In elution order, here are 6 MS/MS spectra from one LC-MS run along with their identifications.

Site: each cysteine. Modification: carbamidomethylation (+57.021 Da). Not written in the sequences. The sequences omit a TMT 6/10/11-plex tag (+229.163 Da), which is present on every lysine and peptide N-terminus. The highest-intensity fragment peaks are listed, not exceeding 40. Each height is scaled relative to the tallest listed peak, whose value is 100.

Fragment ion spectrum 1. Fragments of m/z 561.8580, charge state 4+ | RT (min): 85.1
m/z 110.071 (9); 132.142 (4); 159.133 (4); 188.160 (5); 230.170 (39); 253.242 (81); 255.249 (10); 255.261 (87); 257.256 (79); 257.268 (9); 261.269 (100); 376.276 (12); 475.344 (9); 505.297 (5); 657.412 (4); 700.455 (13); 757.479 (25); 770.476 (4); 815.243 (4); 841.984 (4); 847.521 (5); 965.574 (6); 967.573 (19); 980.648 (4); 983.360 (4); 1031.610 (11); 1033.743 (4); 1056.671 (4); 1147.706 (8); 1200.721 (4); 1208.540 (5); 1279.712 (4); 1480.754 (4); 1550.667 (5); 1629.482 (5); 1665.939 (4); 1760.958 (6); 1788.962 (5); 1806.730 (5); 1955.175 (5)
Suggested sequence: KLDTDVKGPQVK
Match confidence: highly likely, 90%
Other possibilities: none
Modified residues: only the fixed ones
Elemental formula: C90[13C]16H182N20[15N]4O27
Error: +0.2 ppm
Backbone bonds with an ion: 5 of 11
Protein match: Translation initiation factor 4E (MGAL_10B077300, A0A8B6BYL3)
Residues: 649-660
Residues the ladder does not order: K1-D5, V6-K7, P9-Q10
Annotation: tag ion = 230.17; y5 = 757.48; y4 = 700.46; y1 = 376.28; b5 = 1031.61; y2 = 475.34

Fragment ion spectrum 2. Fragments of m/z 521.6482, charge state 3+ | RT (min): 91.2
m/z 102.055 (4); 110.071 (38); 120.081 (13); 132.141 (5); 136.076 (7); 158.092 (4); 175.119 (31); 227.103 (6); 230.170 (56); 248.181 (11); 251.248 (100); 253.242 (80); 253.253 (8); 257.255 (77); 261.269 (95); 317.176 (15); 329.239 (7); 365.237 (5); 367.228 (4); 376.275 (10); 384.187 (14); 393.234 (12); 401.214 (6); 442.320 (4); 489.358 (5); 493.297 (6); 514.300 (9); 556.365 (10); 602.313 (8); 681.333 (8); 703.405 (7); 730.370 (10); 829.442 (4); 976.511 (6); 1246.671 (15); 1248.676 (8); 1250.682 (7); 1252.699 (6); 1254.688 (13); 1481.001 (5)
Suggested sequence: KFVSELPER
Match confidence: highly likely, 90%
Other possibilities: none
Modified residues: only the fixed ones
Elemental formula: C66[13C]8H121N15[15N]2O19
Error: -0.4 ppm
Backbone bonds with an ion: 6 of 8
Protein match: ABC-type glutathione-S-conjugate transporter (MGAL_10B069087, A0A8B6BQI9)
Residues: 1436-1444
Residues the ladder does not order: S4-E5, P7-E8
Annotation: tag ion = 230.17; y1 = 175.12; y3-NH3 = 384.19; imm F = 120.08; y6 = 730.37; y4 = 514.30; y8 = 976.51; y3 = 401.21; y7 = 829.44; y1-NH3 = 158.09; imm E = 102.06

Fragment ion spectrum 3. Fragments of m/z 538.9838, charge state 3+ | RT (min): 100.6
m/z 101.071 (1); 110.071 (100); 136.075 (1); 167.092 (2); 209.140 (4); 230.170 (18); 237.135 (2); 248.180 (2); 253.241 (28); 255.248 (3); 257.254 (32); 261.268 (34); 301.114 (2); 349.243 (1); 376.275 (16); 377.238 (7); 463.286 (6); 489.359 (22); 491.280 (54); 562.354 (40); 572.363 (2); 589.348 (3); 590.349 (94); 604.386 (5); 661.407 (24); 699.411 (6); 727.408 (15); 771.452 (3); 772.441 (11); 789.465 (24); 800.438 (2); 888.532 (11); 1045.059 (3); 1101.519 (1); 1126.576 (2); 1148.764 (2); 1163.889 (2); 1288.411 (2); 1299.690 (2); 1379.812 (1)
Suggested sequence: FNVHVQGDLK
Match confidence: almost certain, 99%
Other possibilities: none
Modified residues: only the fixed ones
Elemental formula: C68[13C]8H121N17[15N]2O19
Error: +0.0 ppm
Backbone bonds with an ion: 9 of 9
Protein match: Uncharacterized protein (MGAL_10B087404, A0A8B6FSV1)
Residues: 21-30
Residues the ladder does not order: none
Annotation: imm H = 110.07; b3 = 590.35; b2 = 491.28; a3 = 562.35; y4 = 661.41; y5 = 789.47; y2 = 489.36; tag ion = 230.17; y1 = 376.28; b4 = 727.41; y6 = 888.53; y5-NH3 = 772.44; b1 = 377.24; a4 = 699.41; a2 = 463.29; y3 = 604.39; internal VH-CO = 209.14; y5-H2O = 771.45; internal VH = 237.14; internal QGD = 301.11; b8 = 1126.58; imm Q = 101.07; a1 = 349.24

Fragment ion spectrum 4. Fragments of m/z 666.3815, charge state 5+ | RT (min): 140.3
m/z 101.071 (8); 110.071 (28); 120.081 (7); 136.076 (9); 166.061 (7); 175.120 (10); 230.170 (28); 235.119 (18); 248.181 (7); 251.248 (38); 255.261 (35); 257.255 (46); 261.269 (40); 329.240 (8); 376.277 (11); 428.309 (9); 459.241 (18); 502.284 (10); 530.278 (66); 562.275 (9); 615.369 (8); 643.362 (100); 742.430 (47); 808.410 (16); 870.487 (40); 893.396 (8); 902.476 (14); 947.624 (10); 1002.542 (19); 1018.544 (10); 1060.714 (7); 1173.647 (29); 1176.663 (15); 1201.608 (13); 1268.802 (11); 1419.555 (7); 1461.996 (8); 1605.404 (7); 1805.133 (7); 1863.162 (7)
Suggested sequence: DNALVQMAEPHQAQLAIAHLDKVK
Match confidence: highly likely, 90%
Other possibilities: none
Modified residues: only the fixed ones
Elemental formula: C139[13C]12H250N37[15N]3O41S
Error: -0.9 ppm
Backbone bonds with an ion: 10 of 23
Protein match: Polypyrimidine tract-binding protein 1 (MGAL_10B090586, A0A8B6BKT4)
Residues: 452-475
Residues the ladder does not order: D1-N2, M7-E9, P10-I17, A18-H19, D21-V23
Annotation: b4 = 643.36; b3 = 530.28; b5 = 742.43; b6 = 870.49; tag ion = 230.17; imm H = 110.07; b2 = 459.24; internal PH = 235.12; b9 = 1201.61; y1 = 376.28; y7 = 1268.80; y4 = 947.62; a3 = 502.28; internal PHQAQ = 562.28; a4 = 615.37; imm Q = 101.07; y5 = 1060.71

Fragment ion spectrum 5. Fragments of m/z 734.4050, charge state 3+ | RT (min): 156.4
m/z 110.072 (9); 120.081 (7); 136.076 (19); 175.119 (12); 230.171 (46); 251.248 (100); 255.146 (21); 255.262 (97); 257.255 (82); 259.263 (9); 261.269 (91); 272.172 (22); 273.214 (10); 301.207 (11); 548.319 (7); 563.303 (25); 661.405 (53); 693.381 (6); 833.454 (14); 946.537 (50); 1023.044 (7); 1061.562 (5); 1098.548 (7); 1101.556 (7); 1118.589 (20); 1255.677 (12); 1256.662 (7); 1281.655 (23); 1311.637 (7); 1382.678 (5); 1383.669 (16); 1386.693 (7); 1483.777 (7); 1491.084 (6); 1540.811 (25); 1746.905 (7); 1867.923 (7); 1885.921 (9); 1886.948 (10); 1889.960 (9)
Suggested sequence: AFDKYGDIGDIYIPR
Match confidence: almost certain, 99%
Other possibilities: none
Modified residues: only the fixed ones
Elemental formula: C97[13C]8H159N21[15N]2O28
Error: -0.1 ppm
Backbone bonds with an ion: 11 of 14
Protein match: Splicing factor, arginine/serine-rich 2 (MGAL_10B030242, A0A8B6D9Q5)
Residues: 33-47
Residues the ladder does not order: F2-D3, G9-D10, Y12-I13
Annotation: y5 = 661.41; y8 = 946.54; tag ion = 230.17; b10 = 1540.81; b3 = 563.30; y11 = 1281.66; y2 = 272.17; y2-NH3 = 255.15; y10 = 1118.59; imm Y = 136.08; y7 = 833.45; y1 = 175.12; b7 = 1255.68; b1 = 301.21; a1 = 273.21; imm F = 120.08; y10-NH3 = 1101.56; y4 = 548.32; internal DKYG = 693.38; y9 = 1061.56

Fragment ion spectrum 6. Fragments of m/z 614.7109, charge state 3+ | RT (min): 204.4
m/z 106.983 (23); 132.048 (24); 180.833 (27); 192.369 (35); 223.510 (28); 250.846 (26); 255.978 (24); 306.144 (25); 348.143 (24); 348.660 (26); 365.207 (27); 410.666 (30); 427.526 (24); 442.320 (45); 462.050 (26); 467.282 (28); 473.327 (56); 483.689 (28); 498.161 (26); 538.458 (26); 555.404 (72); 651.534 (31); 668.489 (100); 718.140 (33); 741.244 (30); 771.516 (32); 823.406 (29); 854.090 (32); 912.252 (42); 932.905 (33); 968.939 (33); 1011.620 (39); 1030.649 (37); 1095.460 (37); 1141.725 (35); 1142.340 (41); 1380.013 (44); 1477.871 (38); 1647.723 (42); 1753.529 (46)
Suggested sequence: VIILIDDLNMPK
Match confidence: highly likely, 90%
Other possibilities: none
Modified residues: only the fixed ones
Elemental formula: C79[13C]8H150N16[15N]2O22S
Error: +0.4 ppm
Backbone bonds with an ion: 5 of 11
Protein match: Dynein heavy chain, axonemal (MGAL_10B071738, A0A8B6E1I1)
Residues: 2166-2177
Residues the ladder does not order: V1-I2, I5-D7, L8-M10, P11-K12
Annotation: b4 = 668.49; b3 = 555.40; y2 = 473.33; b2 = 442.32; b7 = 1011.62

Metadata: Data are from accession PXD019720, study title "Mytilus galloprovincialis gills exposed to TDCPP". Sample species: Mytilus galloprovincialis. Mediterranean mussels were exposed for 7 and 28 days to seawater (control), an acetone solvent control, or 10 µg/L of the flame retardant TDCPP, and their gill proteomes were compared. Gill protein pools from the six treatments were labelled with TMT 6-plex, with one pool per treatment in each of three multiplexed experiments. Each experiment was split into eight high-pH reversed-phase fractions. The sample: run type: fraction series; material: gills; mixed conditions: control, solvent control (acetone) and TDCPP 10 µg/L at 7 and 28 days; extract: high pH reversed-phase peptide fraction; fraction: fraction 6. Proteins were subjected to digestion with trypsin. Instrument: LTQ Orbitrap Elite.